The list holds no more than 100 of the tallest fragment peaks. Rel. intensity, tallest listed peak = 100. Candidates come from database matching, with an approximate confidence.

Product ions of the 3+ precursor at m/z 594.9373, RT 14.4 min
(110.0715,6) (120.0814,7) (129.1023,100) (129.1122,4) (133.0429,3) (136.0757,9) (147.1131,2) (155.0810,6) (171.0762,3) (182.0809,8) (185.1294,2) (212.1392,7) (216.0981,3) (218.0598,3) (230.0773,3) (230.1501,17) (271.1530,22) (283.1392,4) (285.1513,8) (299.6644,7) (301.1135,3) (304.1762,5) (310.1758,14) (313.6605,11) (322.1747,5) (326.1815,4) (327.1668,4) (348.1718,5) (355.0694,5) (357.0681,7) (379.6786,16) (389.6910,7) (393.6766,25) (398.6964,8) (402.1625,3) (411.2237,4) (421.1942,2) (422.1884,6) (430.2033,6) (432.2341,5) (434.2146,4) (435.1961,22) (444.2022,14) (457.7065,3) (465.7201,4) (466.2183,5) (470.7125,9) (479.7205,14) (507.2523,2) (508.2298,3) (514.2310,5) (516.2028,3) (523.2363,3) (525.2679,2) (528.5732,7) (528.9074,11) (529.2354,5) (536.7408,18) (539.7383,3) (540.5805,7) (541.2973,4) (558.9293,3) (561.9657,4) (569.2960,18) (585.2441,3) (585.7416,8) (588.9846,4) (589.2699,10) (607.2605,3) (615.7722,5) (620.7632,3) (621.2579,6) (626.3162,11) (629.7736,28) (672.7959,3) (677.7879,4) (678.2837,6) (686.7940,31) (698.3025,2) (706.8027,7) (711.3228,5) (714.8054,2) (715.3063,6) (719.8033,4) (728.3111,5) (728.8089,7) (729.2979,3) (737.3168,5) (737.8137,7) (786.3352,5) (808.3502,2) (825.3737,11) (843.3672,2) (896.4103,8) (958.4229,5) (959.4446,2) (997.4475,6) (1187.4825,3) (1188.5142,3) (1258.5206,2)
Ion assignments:
| m/z | ion |
|---|---|
| 182.08 | y(1)+ |
| 310.18 | y(2)+ |
| 411.22 | y(3)+ |
| 525.27 | y(4)+ |
| 711.32 | y(6)+ |
| 825.37 | y(7)+ |
| 896.41 | y(8)+ |
| 997.45 | y(9)+ |
| 304.18 | b(2)+ |
| 432.23 | b(3)+ |
| 569.30 | b(4)+ |
| 285.15 | b(4)++ |
| 626.32 | b(5)+ |
| 313.66 | b(5)++ |
| 786.34 | b(6)+ |
| 393.68 | b(6)++ |
| 444.20 | b(7)++ |
| 958.42 | b(8)+ |
| 479.72 | b(8)++ |
| 536.74 | b(9)++ |
| 1187.48 | b(10)+ |
| 1258.52 | b(11)+ |
| 629.77 | b(11)++ |
| 686.79 | b(12)++ |
| 737.32 | b(13)++ |
| 507.25 | y(4)-H2O+ |
| 808.35 | y(7)-NH3+ |
| 435.20 | b(7)-H2O++ |
| 470.71 | b(8)-H2O++ |
| 585.24 | b(10)-H2O++ |
| 585.74 | b(10)-NH3++ |
| 620.76 | b(11)-H2O++ |
| 621.26 | b(11)-NH3++ |
| 677.79 | b(12)-H2O++ |
| 678.28 | b(12)-NH3++ |
| 728.31 | b(13)-H2O++ |
| 728.81 | b(13)-NH3++ |
| 541.30 | a(4)+ |
| 589.27 | precursor-NH3+++ |
| 212.14 | int TK-H2O |
| 216.10 | int NT |
| 218.06 | int GC(+57.02) |
| 230.08 | int ND |
| 230.15 | int TK |
| 301.11 | int AND |
| 402.16 | int TAND |
| 110.07 | immonium H |
| 120.08 | immonium F |
| 129.11 | immonium R |
| 133.04 | immonium C(cam) |
| 136.08 | immonium Y |
| 737.81 | b(13)++ isotope |
Best match: FRQHGC(+57.02)TANDANTKY 0.99
Modified residues: carbamidomethylation on C6
Molecular formula: C74H111N25O25S
Bond coverage: 13 of 14
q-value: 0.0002
Protein match: ADP-ribosylation factor GTPase-activating protein 2 (ARFGAP2, Q8N6H7)
Protein positions: 92-106
Observed mass: 1781.790 Da
Order not fixed by the main ion series: F1-R2

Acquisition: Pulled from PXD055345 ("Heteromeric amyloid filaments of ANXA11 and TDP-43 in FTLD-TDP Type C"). Derived from Homo sapiens. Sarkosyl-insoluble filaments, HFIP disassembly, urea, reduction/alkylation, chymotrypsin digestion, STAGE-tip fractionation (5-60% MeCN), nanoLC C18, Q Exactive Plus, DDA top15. Sample details: material: prefrontal cortex, sarkosyl-insoluble filament extract; clinical group: FTLD-TDP type C; extract: sarkosyl-insoluble, chymotrypsin digest; fraction: 2. Enzymatic digestion was performed using chymotrypsin. These are HCD spectra acquired on Q Exactive Plus.